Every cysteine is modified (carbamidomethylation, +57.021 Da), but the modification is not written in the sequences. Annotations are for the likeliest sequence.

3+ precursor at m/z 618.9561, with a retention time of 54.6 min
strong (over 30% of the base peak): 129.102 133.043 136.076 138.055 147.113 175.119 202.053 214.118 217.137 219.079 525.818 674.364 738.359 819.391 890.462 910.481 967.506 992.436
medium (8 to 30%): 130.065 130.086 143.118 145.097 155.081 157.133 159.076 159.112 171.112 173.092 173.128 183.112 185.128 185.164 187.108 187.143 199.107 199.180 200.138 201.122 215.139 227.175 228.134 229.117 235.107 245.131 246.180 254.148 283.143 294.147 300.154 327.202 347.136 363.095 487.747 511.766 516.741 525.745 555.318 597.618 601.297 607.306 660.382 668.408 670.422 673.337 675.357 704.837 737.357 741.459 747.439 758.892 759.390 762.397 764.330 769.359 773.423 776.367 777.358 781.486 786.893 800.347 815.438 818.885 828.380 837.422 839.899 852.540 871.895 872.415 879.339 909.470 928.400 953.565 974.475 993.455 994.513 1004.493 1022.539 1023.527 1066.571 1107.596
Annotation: y(1)+ +R = 175.119, y(6)+ = 738.359, y(7)+ +V = 837.422, y(8)++ +H = 487.747, y(12)++ = 704.837, y(13)++ +E = 769.359, y(14)++ +V = 818.885, b(2)+ +AM(ox) = 219.079, y(6)-CH4SO+ = 674.364, y(7)-CH4SO+ = 773.423, y(8)-CH4SO+ = 910.481, y(13)-CH4SO++ = 737.357, y(14)-CH4SO++ = 786.893, b(2)-CH4SO+ = 155.081, b(3)-CH4SO+ = 254.148, p-CH4SO+++ = 597.618, imm(Y) = 136.076, y(14)++ M+1 = 819.391
Putative peptide: AM(ox)VEAAYEHVGPVYM(ox)R
Match probability: 0.90
PTMs: oxidation on M2 and oxidation on M15 | Elemental formula: C81H123N21O25S2 | Calculated monoisotopic mass: 1853.8440 Da | Precursor mass error: +1.3 ppm | Matched intensity: 23% | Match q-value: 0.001 | Residues the ladder does not order: A1-M2, A5-E8, G11-M15

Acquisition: Protein cleavage by trypsin.